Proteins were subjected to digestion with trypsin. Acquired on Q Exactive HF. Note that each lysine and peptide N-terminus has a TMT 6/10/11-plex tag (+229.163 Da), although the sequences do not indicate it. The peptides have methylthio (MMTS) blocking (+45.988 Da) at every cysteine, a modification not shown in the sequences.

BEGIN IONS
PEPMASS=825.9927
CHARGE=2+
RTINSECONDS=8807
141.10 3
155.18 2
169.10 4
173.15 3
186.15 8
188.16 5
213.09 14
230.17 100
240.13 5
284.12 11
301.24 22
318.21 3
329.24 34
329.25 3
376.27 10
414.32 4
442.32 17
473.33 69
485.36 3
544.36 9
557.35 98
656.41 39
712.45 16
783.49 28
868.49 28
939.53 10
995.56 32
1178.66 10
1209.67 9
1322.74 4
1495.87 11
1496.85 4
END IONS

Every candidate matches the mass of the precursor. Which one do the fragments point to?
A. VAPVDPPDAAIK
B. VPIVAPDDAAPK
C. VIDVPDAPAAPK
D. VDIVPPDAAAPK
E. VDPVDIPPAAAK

C, namely VIDVPDAPAAPK. b and y ions with a match: 3 for A, 6 for B, 15 for C, 9 for D and 5 for E.

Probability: 99%
Marked peaks: 230.17 [tag ion], 557.35 [b3], 473.33 [y2], 656.41 [b4], 329.24 [b1], 995.56 [y8], 868.49 [b6], 783.49 [y6], 301.24 [a1], 442.32 [b2], 712.45 [y5], 213.09 [internal PD], 284.12 [internal PDA], 376.27 [y1], 1178.66 [b10], 939.53 [b7], 544.36 [y3], 1209.67 [y10], 240.13 [internal APA], 1322.74 [y11], 169.10 [internal AP], 414.32 [a2], 141.10 [internal AP-CO]